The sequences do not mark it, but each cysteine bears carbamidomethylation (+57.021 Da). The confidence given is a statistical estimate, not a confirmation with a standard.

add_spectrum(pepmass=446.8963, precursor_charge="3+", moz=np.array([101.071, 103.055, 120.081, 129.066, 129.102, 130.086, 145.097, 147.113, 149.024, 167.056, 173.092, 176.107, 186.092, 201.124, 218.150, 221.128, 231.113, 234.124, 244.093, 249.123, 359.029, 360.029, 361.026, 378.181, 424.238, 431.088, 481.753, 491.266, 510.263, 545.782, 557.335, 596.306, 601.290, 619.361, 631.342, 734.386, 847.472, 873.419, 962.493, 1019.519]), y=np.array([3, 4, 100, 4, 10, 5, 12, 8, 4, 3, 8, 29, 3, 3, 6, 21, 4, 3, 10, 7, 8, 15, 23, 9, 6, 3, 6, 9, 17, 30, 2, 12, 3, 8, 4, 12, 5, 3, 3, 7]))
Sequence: FTAGDLDKLCAK, 0.99
Mods: only the fixed ones
Formula: C58H95N15O19S
Precursor error: +1.6 ppm
Bonds covered: 11 of 11
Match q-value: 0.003
Source protein: Rap1a immunity protein domain-containing protein (C7S16_1008, A0AAW9D7E4)
Location: 20-31
Taxon: Burkholderia thailandensis
Measured neutral mass: 1337.667 Da
Termini: one end was not made by the enzyme
Labelled peaks: {"y1": 147.113, "y2": 218.150, "y3": 378.181, "y4": 491.266, "y5": 619.361, "y6": 734.386, "y7": 847.472, "y7++": 424.238, "y8": 962.493, "y8++": 481.753, "y9": 1019.519, "y9++": 510.263, "y10++": 545.782, "y11++": 596.306, "b2": 249.123, "y1-H2O": 129.102, "y1-NH3": 130.086, "y2-NH3": 201.124, "b2-H2O": 231.113, "a2": 221.128, "internal-AG-CO": 101.071, "internal-AG": 129.066, "internal-TA-CO": 145.097, "internal-TA": 173.092, "internal-AGD": 244.093, "imm. F": 120.081}

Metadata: Species listed for the study: Homo sapiens and Burkholderia thailandensis. Click reaction with biotin-alkyne and streptavidin enrichment; short SDS-PAGE lane cut into 10 bands, in-gel trypsin digestion; nanoLC C18 coupled to Q Exactive, data-dependent top-15, label-free spectral counting. Conditions of this sample: extract: total lysate (input); fraction: gel band 10. For digestion, trypsin was used. Acquisition instrument: Q Exactive.